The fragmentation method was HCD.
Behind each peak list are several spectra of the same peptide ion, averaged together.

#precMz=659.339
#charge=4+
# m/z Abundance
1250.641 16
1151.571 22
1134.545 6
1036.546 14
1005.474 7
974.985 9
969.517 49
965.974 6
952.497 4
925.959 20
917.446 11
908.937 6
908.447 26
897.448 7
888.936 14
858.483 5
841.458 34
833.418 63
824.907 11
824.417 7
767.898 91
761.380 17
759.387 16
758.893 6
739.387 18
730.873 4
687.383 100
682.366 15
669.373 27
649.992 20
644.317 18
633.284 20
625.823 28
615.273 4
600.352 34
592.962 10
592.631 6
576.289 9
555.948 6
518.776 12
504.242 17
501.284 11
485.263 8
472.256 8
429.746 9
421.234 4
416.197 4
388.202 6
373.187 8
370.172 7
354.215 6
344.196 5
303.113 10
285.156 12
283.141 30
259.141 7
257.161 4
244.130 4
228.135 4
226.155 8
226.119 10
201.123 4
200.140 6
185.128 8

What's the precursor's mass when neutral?
Evaluating 4 × (m/z − 1.00728) gives 2633.327 Da.

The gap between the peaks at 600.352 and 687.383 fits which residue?
Gap 87.031: serine (S), residue mass 87.032.

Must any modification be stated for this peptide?
Negative.

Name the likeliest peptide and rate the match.
KPQFVSPGQMGNIVDKFKEGGNEK
Chance of being right: 99%
Lower-ranked matches: none in contention

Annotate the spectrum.
int. NI-CO = 200.140; int. PQ = 226.119; b2 = 226.155; int. NI = 228.135; int. DK = 244.130; int. PGQ = 283.141; int. GNI = 285.156; int. MGN = 303.113; b6²⁺ = 344.196; b3 = 354.215; int. SPGQ = 370.172; int. PQF = 373.187; int. MGNI = 416.197; b8²⁺ = 421.234; int. PQFV = 472.256; b9²⁺ = 485.263; b4 = 501.284; y5 = 504.242; y9²⁺ = 518.776; y15³⁺ = 555.948; y10²⁺ = 576.289; b5 = 600.352; y6-H2O = 615.273; y11²⁺ = 625.823; y6 = 633.284; y18³⁺ = 649.992; b6-H2O = 669.373; y12²⁺ = 682.366; b6 = 687.383; y13-NH3²⁺ = 730.873; y13²⁺ = 739.387; y14-H2O²⁺ = 758.893; y14-NH3²⁺ = 759.387; y7 = 761.380; y14²⁺ = 767.898; y15-NH3²⁺ = 824.907; y15²⁺ = 833.418; b8 = 841.458; y16-NH3²⁺ = 888.936; y16²⁺ = 897.448; y8 = 908.447; y17-NH3²⁺ = 917.446; y17²⁺ = 925.959; b9-NH3 = 952.497; y18-NH3²⁺ = 965.974; b9 = 969.517; y9 = 1036.546; y10-NH3 = 1134.545; y10 = 1151.571; y11 = 1250.641

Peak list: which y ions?
y5, y6, y7, y8, y9, y10, y11, y12, y13, y14, y15, y16, y17 and y18.

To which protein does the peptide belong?
2-dehydro-3-deoxyphosphooctonate aldolase (kdsA, P0A715), residues 139 to 162.

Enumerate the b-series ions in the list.
b2, b3, b4, b5, b6, b8 and b9.